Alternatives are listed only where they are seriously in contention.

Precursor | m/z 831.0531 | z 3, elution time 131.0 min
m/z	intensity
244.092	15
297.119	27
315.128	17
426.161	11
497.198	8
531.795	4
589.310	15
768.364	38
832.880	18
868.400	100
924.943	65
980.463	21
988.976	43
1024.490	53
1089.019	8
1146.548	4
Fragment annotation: 531.795 y8(2+); 589.310 y9(2+) +D; 768.364 y13(2+); 832.880 y14(2+) +E; 868.400 y15(2+) +A; 924.943 y16(2+) +I; 988.976 y17(2+) +Q; 1024.490 y18(2+) +A; 1089.019 y19(2+) +E; 315.128 b3 +EAN; 980.463 y17-NH3(2+); 297.119 b3-H2O; 426.161 b4-H2O; 497.198 b5-H2O; 244.092 internal NE
First choice: EANEAQIAEGADDDRFPVYPQR
Estimated probability: 0.90
PTMs: none
Chemical formula: C106H159N31O39
Calculated mass: 2490.1411 Da
Precursor mass error: -1.5 ppm
Matched intensity: 99%
Bonds covered: 9 of 21

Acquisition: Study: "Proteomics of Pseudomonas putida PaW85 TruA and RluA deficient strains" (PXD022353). Taxon: Pseudomonas putida KT2440. The sample: strain: PaW85 (KT2440 isogenic); material: whole cells; genotype: wild type; medium: M9 glucose + casamino acids; time: mid-log phase. For digestion, trypsin was used. Acquisition was done on LTQ Orbitrap XL.